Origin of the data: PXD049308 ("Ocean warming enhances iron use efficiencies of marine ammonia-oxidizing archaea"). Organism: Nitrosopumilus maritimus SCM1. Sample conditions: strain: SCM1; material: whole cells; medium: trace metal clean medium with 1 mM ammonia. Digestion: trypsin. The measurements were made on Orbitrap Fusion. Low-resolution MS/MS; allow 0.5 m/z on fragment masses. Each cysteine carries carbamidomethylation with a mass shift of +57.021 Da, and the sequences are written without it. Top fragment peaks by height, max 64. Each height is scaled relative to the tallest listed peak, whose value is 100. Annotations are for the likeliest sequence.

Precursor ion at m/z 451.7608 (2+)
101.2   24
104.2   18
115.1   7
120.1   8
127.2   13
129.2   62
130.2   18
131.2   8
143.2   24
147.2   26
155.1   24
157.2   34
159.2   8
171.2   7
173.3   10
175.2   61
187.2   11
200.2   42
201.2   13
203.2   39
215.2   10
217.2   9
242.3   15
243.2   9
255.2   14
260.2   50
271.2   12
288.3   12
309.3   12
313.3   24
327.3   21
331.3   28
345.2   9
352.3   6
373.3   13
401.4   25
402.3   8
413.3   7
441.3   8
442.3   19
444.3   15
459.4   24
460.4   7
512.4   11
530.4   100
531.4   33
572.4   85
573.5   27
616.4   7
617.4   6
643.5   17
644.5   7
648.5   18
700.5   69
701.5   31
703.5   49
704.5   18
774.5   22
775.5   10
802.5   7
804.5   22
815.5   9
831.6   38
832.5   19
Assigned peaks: a2 101.2; M immonium 104.2; b2 129.2; y1 147.2; b3 200.2; y2-H2O 242.3; y2 260.2; y3-H2O or b4-H2O 313.3; y3 331.3; y6++ 352.3; y4-H2O 441.3; y4-NH3 442.3; b5 444.3; y4 459.4; y4 isotope 460.4; y5 572.4; y5 isotope 573.5; b7 643.5; b7 isotope 644.5; y6 703.5; y6 isotope 704.5; y7 774.5; y7 isotope 775.5; y8 831.6; y8 isotope 832.5
Possible identities:
  AGAMLQALK - 99%
Calculated monoisotopic mass: 901.5055 Da | Error: +1.7 ppm | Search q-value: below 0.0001 | Protein: anthranilate synthase (Nmar_0911, A9A296) | Species: Nitrosopumilus maritimus | Precursor neutral mass: 901.507 Da | Order taken from the database: none